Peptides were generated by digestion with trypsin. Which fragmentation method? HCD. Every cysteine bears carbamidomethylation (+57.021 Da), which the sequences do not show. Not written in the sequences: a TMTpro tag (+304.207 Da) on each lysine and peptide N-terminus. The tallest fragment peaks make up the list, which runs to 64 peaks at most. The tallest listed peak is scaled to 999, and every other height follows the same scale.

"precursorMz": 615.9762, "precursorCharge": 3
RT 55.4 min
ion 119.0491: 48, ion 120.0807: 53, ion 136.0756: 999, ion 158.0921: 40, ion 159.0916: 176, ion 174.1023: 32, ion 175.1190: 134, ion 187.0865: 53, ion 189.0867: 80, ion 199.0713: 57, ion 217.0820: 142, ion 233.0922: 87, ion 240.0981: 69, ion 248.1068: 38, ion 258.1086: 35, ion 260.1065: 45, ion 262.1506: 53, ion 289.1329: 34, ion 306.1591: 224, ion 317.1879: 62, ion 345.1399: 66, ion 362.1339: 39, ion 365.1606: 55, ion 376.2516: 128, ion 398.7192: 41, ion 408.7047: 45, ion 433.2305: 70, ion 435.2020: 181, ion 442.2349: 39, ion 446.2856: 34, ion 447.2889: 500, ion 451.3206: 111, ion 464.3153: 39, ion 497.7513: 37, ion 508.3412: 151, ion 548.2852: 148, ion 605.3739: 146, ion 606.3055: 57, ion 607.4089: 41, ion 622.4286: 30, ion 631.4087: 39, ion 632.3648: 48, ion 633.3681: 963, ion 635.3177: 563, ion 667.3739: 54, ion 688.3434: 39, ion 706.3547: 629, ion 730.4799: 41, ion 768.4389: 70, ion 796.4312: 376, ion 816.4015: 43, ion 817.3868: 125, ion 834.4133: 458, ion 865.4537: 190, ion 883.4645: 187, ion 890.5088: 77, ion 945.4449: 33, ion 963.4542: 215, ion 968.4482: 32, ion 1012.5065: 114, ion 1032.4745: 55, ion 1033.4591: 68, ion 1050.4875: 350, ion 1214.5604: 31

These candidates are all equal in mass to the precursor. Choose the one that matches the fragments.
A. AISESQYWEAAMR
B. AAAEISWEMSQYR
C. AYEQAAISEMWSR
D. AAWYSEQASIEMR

D = AAWYSEQASIEMR.

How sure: 99%
Marked peaks: 175.12 -> y1 | 306.16 -> y2 | 435.20 -> y3 | 548.29 -> y4 | 635.32 -> y5 | 706.35 -> y6 | 834.41 -> y7 | 963.45 -> y8 | 1050.49 -> y9 | 376.25 -> b1 | 447.29 -> b2 | 633.37 -> b3 | 796.43 -> b4 | 883.46 -> b5 | 1012.51 -> b6 | 158.09 -> y1-NH3 | 289.13 -> y2-NH3 | 688.34 -> y6-H2O | 816.40 -> y7-H2O | 817.39 -> y7-NH3 | 408.70 -> y7-H2O++ | 945.44 -> y8-H2O | 1032.47 -> y9-H2O | 1033.46 -> y9-NH3 | 865.45 -> b5-H2O | 605.37 -> a3 | 768.44 -> a4 | 189.09 -> internal SE-CO | 199.07 -> internal SE-H2O | 217.08 -> internal SE | 240.10 -> internal EQ-H2O | 258.11 -> internal EQ | 345.14 -> internal SEQ | 136.08 -> immonium Y | 159.09 -> immonium W